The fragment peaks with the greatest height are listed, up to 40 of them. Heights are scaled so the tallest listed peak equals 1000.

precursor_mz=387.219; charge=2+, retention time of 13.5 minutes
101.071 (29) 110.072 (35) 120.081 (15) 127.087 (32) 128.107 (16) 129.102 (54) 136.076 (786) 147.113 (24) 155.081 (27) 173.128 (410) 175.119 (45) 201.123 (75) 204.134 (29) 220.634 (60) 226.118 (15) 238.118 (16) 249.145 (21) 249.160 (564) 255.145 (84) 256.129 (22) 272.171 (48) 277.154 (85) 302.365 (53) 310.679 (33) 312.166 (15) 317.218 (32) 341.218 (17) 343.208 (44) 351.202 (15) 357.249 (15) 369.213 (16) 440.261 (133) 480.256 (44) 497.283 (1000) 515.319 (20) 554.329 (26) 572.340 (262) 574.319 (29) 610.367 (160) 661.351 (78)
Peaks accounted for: int GP-CO = 127.087 | imm Y = 136.076 | int GP = 155.081 | y1 = 175.119 | y4^2+ = 220.634 | int GPA = 226.118 | y5^2+ = 249.145 | a2 = 249.160 | y2-NH3 = 255.145 | y2 = 272.171 | b2 = 277.154 | y3 = 343.208 | y4 = 440.261 | y5-NH3 = 480.256 | y5 = 497.283 | y6 = 610.367
ID: YLGPAPR
Match confidence: very strong
Chemical formula: C36H56N10O9
Calculated mass: 772.4232 Da
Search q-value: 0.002
Measured neutral mass: 772.423 Da

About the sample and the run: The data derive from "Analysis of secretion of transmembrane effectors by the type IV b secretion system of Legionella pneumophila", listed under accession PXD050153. organism=Legionella pneumophila. Proteolysis: trypsin. Measured on Q Exactive (HCD).